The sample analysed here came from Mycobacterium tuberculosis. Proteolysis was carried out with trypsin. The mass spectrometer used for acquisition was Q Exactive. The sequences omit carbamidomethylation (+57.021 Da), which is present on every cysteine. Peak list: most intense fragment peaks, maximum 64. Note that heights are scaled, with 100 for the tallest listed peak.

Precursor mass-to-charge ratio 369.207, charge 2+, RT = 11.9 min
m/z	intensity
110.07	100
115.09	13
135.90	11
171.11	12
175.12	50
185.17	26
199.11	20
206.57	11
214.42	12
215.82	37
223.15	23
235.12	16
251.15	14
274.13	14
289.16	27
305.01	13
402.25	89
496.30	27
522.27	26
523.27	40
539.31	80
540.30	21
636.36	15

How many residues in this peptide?
It has 7 residues.

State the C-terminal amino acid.
R, arginine.

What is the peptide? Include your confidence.
TPHVGAR (fairly confident)

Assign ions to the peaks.
110.07 immonium H
402.25 y4
539.31 y5
175.12 y1
199.11 b2
235.12 internal PH
636.36 y6
171.11 a2

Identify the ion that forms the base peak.
Peak at m/z 110.07, assigned immonium H: the immonium ion of histidine.

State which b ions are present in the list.
b2.

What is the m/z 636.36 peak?
Ion y6 is the peak at m/z 636.36: the last 6 residues (PHVGAR), charge 1+.

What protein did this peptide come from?
Uncharacterized protein (ERS007703_00413, A0A0U0QM56), residues 189 to 195.